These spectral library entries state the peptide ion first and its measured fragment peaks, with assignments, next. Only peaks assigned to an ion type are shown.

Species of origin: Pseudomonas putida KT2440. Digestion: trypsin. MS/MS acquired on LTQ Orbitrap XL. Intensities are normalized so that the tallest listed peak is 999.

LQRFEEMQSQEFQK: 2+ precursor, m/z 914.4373
129.102 241 y1-H2O
147.113 366 y1
257.161 100 y2-H2O
258.144 519 y2-NH3
275.170 367 y2
422.240 679 y3
703.819 274 b11²⁺
803.406 115 b6
905.934 671 p-NH3²⁺
934.434 110 b7
1062.497 459 b8
1277.593 258 b10
1406.628 999 b11
1553.691 643 b12
Posterior probability: 99%